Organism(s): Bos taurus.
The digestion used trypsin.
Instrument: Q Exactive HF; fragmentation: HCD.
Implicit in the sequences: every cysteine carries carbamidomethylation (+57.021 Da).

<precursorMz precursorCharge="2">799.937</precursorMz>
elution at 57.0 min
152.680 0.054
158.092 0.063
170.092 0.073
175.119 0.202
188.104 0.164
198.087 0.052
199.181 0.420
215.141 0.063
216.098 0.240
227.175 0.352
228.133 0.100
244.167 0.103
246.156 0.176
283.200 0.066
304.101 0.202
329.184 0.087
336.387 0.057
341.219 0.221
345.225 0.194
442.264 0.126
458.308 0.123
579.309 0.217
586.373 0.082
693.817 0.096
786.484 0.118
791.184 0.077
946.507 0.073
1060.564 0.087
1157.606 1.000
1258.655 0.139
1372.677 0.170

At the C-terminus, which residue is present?
Arginine, R.

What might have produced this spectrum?
1. ILNTPNCSLQIVAR | 99%

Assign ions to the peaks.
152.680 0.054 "n/a"
158.092 0.063 "y1-NH3"
170.092 0.073 "n/a"
175.119 0.202 "y1"
188.104 0.164 "int. NT-CO"
198.087 0.052 "int. NT-H2O"
199.181 0.420 "a2"
215.141 0.063 "n/a"
216.098 0.240 "int. NT"
227.175 0.352 "b2"
228.133 0.100 "int. LN"
244.167 0.103 "n/a"
246.156 0.176 "y2"
283.200 0.066 "n/a"
304.101 0.202 "n/a"
329.184 0.087 "int. LNT"
336.387 0.057 "n/a"
341.219 0.221 "b3"
345.225 0.194 "y3"
442.264 0.126 "b4"
458.308 0.123 "y4"
579.309 0.217 "y10++"
586.373 0.082 "y5"
693.817 0.096 "n/a"
786.484 0.118 "y7"
791.184 0.077 "n/a"
946.507 0.073 "y8"
1060.564 0.087 "y9"
1157.606 1.000 "y10"
1258.655 0.139 "y11"
1372.677 0.170 "n/a"

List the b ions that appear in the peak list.
b2, b3 and b4.

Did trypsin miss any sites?
No site was missed.

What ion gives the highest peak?
m/z 1157.606 represents y10, namely the last 10 residues (PNCSLQIVAR), charge 1+.